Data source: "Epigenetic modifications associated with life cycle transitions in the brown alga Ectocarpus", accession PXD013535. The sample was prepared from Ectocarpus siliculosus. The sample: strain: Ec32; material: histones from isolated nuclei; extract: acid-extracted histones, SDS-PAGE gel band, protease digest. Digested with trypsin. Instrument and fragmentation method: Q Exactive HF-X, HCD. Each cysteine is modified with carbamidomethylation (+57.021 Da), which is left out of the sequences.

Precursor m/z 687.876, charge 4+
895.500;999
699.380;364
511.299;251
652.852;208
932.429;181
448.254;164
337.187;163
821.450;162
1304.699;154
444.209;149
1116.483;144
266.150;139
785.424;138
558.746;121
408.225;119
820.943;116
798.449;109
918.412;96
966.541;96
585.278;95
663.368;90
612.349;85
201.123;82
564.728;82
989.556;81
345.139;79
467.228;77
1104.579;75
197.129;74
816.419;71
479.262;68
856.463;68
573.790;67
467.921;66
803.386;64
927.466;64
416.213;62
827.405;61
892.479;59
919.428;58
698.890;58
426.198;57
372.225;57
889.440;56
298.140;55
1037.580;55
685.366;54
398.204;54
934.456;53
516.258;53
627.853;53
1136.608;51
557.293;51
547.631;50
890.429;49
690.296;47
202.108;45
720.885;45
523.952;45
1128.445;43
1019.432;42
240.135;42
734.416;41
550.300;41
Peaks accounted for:
511.30: y5+
612.35: y6+ +T
699.38: y7+ +S
798.45: y8+ +V
895.50: y9+ +P
448.25: y9++
966.54: y10+ +A
1037.58: y11+ +A
201.12: b2+ +VT
1136.61: b12+
1304.70: b14+ +PA
652.85: b14++
785.42: b17++ +PPA
820.94: b18++ +A
856.46: b19++ +A
298.14: b3-H2O+
197.13: internal-PV
240.14: internal-PAA
266.15: internal-PAP
337.19: internal-PAAP
408.23: internal-PAAPA
479.26: internal-PPAAAA
821.45: b18++ 13C
Candidates:
1. VTDPASIGRPAAPAPPAAAAAPVSTPAAPR (prob. 90%)
Calculated monoisotopic mass: 2747.4719 Da
Share of listed intensity explained: 57%
Cleavages seen: 12 of 29
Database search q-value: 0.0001
Source protein: Uncharacterized protein (Esi_0048_0111, D7G2R0)
Location: 211-240
Organism: Ectocarpus siliculosus